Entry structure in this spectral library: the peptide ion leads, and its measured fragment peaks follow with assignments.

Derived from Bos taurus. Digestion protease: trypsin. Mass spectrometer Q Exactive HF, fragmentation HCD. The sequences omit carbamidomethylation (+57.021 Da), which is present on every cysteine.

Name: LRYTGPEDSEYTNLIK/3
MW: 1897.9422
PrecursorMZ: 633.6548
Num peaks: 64
147.113 33 y1
155.082 11 int GP
171.149 4
175.072 6 int DS-CO
185.056 5 int DS-H2O
185.165 10
189.087 10 int SE-CO
199.071 10 int SE-H2O
199.180 7 int LI-CO
200.139 5 int NL-CO
203.067 8 int DS
213.159 9
216.098 13 int TN
216.586 15
216.612 21
217.081 20 int SE
218.151 5
227.103 18 int PE
227.176 6 int LI
228.134 9 int NL
237.123 5 int YT-CO
247.109 4 int YT-H2O
253.165 18 b2-NH3
260.197 22 y2
265.119 9 int YT
270.192 10 b2
284.125 8 int GPE
304.129 11
314.100 7
329.183 18 int TNL
341.216 5 int NLI
342.131 17 int PED
343.206 6
359.171 4
373.280 7 y3
379.162 15 int YTN
399.153 9 int GPED
446.226 6
464.252 9
487.323 21 y4
492.245 16 int YTNL
510.246 4 b9²⁺
534.303 24 b4
547.299 13
563.333 5 a5
588.374 52 y5
591.326 100 b5
605.322 5
708.321 5
751.435 84 y6
789.421 11 a7
793.427 5
809.404 8
817.421 38 b7
862.473 6 y7-H2O
863.479 6 y7-H2O M+1
880.476 30 y7
932.447 33 b8
967.508 22 y8
1001.467 8 b9-H2O
1019.474 8 b9
1053.540 4
1082.539 17 y9
1148.515 16 b10
Est. probability: 99%

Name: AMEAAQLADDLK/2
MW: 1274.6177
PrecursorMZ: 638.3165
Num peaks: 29
143.447 12
147.113 19 y1
159.092 13
175.091 65 a2
175.119 14
183.150 14
185.166 14
203.085 49 b2
203.640 12
207.114 27
217.137 100
233.165 22
290.847 13
294.184 14
295.280 13
304.103 27
304.136 24 a3
332.128 18 b3
337.067 13
358.874 14
458.271 13
533.304 17
561.295 23 y5
674.374 24 y6
680.369 22
873.465 30 y8
895.465 21
944.498 29 y9
1073.542 24 y10
Est. probability: 99%

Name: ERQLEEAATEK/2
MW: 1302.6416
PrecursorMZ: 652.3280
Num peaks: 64
143.082 2
147.113 7 y1
155.082 7
157.098 7
167.082 4
169.097 2
171.077 7
175.120 3
185.093 4
224.104 7
226.120 3
242.114 11
244.134 3
258.146 3 y2-H2O
276.163 3
283.141 3
285.158 5
304.093 3
304.134 5
313.152 8
319.173 4
329.170 14
352.164 5
370.174 7
377.206 6 y3
382.213 2
455.706 3
485.244 4
487.263 8
493.224 3
544.285 11
545.296 3
570.301 3
576.264 3
587.814 3 y10²⁺
588.275 4
602.256 5
640.310 4
643.330 5 parent-H2O²⁺
657.332 100
659.349 3
667.353 11
728.373 8
760.322 15
761.339 3
785.387 23 b6
795.422 3
856.421 3 b7
872.416 12
900.420 11
923.482 3
927.459 5 b8
928.413 19
957.444 6
969.470 18
970.485 6
974.443 4
985.434 34
1026.502 8
1028.510 4 b9
1061.485 3
1157.551 5 b10
1269.601 4
1297.593 5
Est. probability: 99%

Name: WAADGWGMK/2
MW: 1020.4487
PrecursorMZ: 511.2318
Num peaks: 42
147.113 70 y1
155.081 21
157.133 15
158.096 36
158.424 13
159.091 100 immonium W
169.135 13
170.060 59
172.108 34
173.092 14
175.119 55
183.112 15
185.165 76
187.108 17
200.104 14
200.140 16
203.139 36
211.105 15
213.104 22
213.160 60
217.969 92
218.150 30
227.177 16
241.098 26
242.952 14
288.203 47
295.112 20
301.128 18 int GWG
304.096 24
304.132 27
335.175 28 y3
546.301 19
578.280 29 y5
603.318 13
631.373 17
693.305 17 y6
728.566 15
764.334 48 y7
778.430 15
787.415 15
835.380 47 y8
1032.014 15
Est. probability: 99%